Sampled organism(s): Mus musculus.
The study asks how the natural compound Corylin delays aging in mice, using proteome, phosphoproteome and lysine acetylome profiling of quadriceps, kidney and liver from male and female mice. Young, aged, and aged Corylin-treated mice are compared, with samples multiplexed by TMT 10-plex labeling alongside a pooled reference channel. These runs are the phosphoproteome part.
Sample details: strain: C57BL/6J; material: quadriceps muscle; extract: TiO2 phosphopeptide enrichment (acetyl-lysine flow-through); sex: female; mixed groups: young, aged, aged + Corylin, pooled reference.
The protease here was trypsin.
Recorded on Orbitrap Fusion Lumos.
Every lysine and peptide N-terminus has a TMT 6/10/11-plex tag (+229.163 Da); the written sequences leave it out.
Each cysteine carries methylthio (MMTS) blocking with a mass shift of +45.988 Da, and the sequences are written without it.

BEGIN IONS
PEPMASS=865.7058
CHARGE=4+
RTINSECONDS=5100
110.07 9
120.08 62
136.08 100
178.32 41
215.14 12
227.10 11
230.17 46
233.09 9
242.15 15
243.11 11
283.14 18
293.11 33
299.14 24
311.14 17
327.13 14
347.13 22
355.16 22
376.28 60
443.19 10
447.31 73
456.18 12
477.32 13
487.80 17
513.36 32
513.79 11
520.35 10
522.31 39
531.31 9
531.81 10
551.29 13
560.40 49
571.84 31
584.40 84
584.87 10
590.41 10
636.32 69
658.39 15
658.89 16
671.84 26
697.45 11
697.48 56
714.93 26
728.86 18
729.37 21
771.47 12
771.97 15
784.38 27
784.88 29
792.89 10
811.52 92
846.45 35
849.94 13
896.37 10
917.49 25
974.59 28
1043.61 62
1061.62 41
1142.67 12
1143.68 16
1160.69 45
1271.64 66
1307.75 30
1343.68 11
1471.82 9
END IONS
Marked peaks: 376.28 -> y1, 447.31 -> y2, 560.40 -> y3, 697.45 -> y4, 846.45 -> y5, 917.49 -> y6, 1271.64 -> y9, 636.32 -> y9(2+), 671.84 -> y10(2+), 728.86 -> y11(2+), 792.89 -> y12(2+), 513.36 -> b3, 584.40 -> b4, 697.48 -> b5, 811.52 -> b6, 974.59 -> b7, 1061.62 -> b8, 1160.69 -> b9, 1307.75 -> b10, 784.38 -> y12-NH3(2+), 1043.61 -> b8-H2O, 1142.67 -> b9-H2O, 227.10 -> internal PE, 242.15 -> internal IQ, 243.11 -> internal QN, 283.14 -> internal FY-CO, 293.11 -> internal YE, 299.14 -> internal YY-CO, 311.14 -> internal FY, 327.13 -> internal YY, 355.16 -> internal PEQ, 456.18 -> internal YYE, 110.07 -> H immonium, 120.08 -> F immonium, 136.08 -> Y immonium, 230.17 -> cleaved tag, 729.37 -> y11(2+) iso1, 784.88 -> y12-NH3(2+) iso1, 1143.68 -> b9-H2O iso1
Putative peptide: LGLALNYSVFYYEIQNAPEQACHLAK (0.90)
Formula: C153[13C]8H245N35[15N]2O43S2 | Precursor mass error: +4.9 ppm | Bonds covered: 18 of 25 | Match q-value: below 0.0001 | Organism: Mus musculus | Stretches of unproven order: L1-L3, Y11-I14, P18-Q20